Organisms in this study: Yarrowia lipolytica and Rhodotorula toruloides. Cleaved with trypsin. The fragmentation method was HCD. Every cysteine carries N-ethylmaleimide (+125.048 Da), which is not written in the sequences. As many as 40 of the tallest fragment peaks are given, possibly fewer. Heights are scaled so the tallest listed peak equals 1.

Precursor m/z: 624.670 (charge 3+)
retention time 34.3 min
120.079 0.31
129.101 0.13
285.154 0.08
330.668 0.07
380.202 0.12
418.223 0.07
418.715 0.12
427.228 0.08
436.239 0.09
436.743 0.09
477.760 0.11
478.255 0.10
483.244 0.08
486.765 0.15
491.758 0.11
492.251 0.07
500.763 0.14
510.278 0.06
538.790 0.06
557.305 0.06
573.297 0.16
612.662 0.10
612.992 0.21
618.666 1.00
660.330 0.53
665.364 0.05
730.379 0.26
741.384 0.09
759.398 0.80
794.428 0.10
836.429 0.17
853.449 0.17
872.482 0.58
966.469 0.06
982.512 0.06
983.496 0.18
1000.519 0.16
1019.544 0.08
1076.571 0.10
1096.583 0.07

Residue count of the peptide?
It has 18 residues.

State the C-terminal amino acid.
Lysine, symbol K.

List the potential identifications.
QGVKPTANGFIVSHTSTK
Confidence in the match: 99%

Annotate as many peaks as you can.
618.67: p-H2O+++ | 759.40: y7 | 872.48: y8 | 660.33: y6 | 120.08: imm F | 730.38: y14++ | 983.50: b10-NH3 | 853.45: b9 | 836.43: b9-NH3 | 1000.52: b10 | 573.30: y5 | 500.76: b10++ | 129.10: y1-H2O | 418.72: b9-NH3++ | 380.20: y7++ | 491.76: b10-H2O++ | 794.43: y15++ | 1076.57: y10 | 436.74: y8++ | 741.38: y7-H2O | 436.24: y4 | 1019.54: y9 | 427.23: b9++ | 285.15: b3 | 1096.58: b11-NH3 | 492.25: b10-NH3++ | 330.67: y6++ | 510.28: y9++ | 538.79: y10++ | 982.51: b10-H2O | 557.31: b11++ | 665.36: b7-NH3

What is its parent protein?
Pentafunctional AROM polypeptide (FGENESH: predicted gene_5.443, A0A0K3CEP5, Rhodotorula toruloides), residues 1057 to 1074.

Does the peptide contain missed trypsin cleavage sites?
No missed cleavages.

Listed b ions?
b3, b9, b10 and b11.

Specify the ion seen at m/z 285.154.
The ion observed at m/z 285.154 is b3. It represents the first 3 residues (QGV), charge 1+.